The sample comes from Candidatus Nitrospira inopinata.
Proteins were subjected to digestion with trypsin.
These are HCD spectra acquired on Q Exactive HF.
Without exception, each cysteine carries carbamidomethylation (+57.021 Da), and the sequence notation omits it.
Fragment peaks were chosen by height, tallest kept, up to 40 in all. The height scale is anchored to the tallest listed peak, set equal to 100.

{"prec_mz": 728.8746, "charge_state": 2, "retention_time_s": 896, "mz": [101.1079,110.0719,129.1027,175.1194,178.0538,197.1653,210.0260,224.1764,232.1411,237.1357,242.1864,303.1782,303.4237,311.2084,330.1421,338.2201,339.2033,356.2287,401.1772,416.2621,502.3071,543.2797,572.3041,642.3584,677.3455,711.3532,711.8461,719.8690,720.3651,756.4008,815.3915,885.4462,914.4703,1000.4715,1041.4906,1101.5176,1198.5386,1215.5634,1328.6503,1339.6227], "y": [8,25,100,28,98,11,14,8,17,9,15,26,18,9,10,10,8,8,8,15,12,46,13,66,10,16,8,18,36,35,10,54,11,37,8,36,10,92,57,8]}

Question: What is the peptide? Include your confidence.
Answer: KLNTDENPEIAGR
Confidence in the match: secure, 99%
Also possible: nothing close

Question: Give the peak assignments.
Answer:
mz,ion
101.1079,a_1
175.1194,y_1
224.1764,b_2-H2O
232.1411,y_2
242.1864,b_2
303.1782,y_3
338.2201,b_3-H2O
339.2033,b_3-NH3
356.2287,b_3
416.2621,y_4
572.3041,b_5
642.3584,y_6
719.8690,precursor-H2O^2+
720.3651,precursor-NH3^2+
756.4008,y_7
815.3915,b_7
885.4462,y_8
1000.4715,y_9
1041.4906,b_9
1101.5176,y_10
1198.5386,y_11-NH3
1215.5634,y_11
1328.6503,y_12

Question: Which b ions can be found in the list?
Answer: b2, b3, b5, b7 and b9.